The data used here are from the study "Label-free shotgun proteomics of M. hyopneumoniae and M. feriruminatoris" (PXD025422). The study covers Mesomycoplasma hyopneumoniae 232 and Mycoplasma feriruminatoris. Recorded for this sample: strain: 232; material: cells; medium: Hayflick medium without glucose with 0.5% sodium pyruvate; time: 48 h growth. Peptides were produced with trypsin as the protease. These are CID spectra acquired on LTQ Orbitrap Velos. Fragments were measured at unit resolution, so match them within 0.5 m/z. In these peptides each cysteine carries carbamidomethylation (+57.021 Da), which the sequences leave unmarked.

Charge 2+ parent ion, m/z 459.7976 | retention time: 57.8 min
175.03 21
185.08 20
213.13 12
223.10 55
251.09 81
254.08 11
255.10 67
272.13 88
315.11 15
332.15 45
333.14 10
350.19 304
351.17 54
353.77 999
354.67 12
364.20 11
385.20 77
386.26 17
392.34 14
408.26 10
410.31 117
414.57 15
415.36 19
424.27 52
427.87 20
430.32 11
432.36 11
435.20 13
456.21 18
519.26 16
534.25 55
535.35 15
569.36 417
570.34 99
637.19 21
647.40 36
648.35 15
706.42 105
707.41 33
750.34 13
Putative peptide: VLHIAIPR (prob. 99%)
Mass error: -0.5 ppm | Share of listed intensity explained: 85% | Bond coverage: 6 of 7 | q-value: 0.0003 | Protein: Large ribosomal subunit protein uL5 (rplE, Q601K2) | Neutral mass: 917.581 Da | Order not shown by the fragments: I4-A5
Peaks accounted for:
175.03,y1
255.10,y2-NH3
272.13,y2
332.15,b3-H2O
350.19,b3
351.17,b3 iso1
353.77,y6²⁺
385.20,y3
386.26,y3 iso1
410.31,y7²⁺
534.25,b5
535.35,b5 iso1
569.36,y5
570.34,y5 iso1
647.40,b6
648.35,b6 iso1
706.42,y6
707.41,y6 iso1